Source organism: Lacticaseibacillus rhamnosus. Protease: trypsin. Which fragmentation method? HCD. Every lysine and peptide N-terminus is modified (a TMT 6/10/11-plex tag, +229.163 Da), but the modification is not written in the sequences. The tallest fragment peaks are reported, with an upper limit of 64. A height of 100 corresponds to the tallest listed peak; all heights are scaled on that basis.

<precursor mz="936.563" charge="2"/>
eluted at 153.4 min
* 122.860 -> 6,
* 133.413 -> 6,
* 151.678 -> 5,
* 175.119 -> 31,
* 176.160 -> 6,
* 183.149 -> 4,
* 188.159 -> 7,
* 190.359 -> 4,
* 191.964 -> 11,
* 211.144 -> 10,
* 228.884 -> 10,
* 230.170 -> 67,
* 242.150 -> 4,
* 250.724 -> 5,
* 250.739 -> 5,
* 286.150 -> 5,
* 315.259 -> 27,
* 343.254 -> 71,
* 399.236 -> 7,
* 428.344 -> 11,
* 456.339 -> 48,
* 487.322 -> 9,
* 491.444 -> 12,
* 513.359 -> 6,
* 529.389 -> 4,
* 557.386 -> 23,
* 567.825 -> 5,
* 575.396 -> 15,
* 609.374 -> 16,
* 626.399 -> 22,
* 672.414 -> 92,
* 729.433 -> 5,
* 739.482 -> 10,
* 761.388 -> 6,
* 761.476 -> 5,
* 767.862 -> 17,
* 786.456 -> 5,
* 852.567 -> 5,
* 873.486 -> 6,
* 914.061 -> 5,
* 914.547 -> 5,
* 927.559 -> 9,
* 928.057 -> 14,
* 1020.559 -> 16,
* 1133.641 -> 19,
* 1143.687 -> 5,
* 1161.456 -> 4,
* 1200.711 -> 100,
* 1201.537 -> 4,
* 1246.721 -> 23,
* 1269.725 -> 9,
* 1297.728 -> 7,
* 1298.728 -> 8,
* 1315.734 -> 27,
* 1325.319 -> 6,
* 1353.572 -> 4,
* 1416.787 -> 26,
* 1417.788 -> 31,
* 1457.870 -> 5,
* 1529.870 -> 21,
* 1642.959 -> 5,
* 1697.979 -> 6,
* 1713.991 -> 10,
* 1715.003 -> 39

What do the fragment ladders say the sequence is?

The uncharged mass of the precursor at m/z 936.563 (2+) is 1871.111 Da.

y-ion series, C-terminus onward, starting at 19.018 (water plus a proton):
y1 175.119: +156.101 = R
y 626.399: +451.280 = a stretch that the mass alone does not identify
y 739.482: +113.083 = L/I
y 852.567: +113.085 = L/I
y 1143.687: +291.120 = possibly Q + Y
y 1200.711: +57.024 = G
y 1315.734: +115.023 = a gap consistent with D
y 1416.787: +101.053 = T
y 1529.870: +113.083 = L/I
The last y ion falls 342.25 short of MH+, which corresponds to L/I with the terminal +229.16

The b-ion series, read from the N-terminus, with a start of 1.007 (one proton):
b1 343.254: +342.247 = L/I with the terminal +229.16
b2 456.339: +113.085 = L/I
b3 557.386: +101.047 = T
b4 672.414: +115.028 = a gap consistent with D
b5 729.433: +57.019 = G
b6 786.456: +57.023 = G
b7 873.486: +87.030 = S
b8 1020.559: +147.073 = F
b9 1133.641: +113.082 = L/I
b10 1246.721: +113.080 = L/I

That gives LLT[gap 115.028]GGSFLL[gap 451.280]R; these steps do not settle the rest. Leu and Ile weigh the same, so both are written L.

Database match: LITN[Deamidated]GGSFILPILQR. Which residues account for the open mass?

Gap 115.028 -> N[Deamidated] (115.027)
Gap 451.280 -> PILQ (451.279)
Peptide mass: 1871.108 Da (calculated).

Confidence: almost certain
Assignments: 175.119 -> y1, 183.149 -> int LP-CO, 211.144 -> int LP, 230.170 -> whole tag, 242.150 -> int LQ, 286.150 -> y2-NH3, 315.259 -> a1, 343.254 -> b1, 399.236 -> y3-NH3, 428.344 -> a2, 456.339 -> b2, 529.389 -> a3, 557.386 -> b3, 609.374 -> y5-NH3, 626.399 -> y5, 672.414 -> b4, 729.433 -> b5, 739.482 -> y6, 786.456 -> b6, 852.567 -> y7, 873.486 -> b7, 927.559 -> prec-H2O^2, 928.057 -> prec-NH3^2, 1020.559 -> b8, 1133.641 -> b9, 1143.687 -> y10, 1200.711 -> y11, 1246.721 -> b10, 1297.728 -> y12-H2O, 1298.728 -> y12-H2O+i, 1315.734 -> y12, 1416.787 -> y13, 1417.788 -> y13+i, 1529.870 -> y14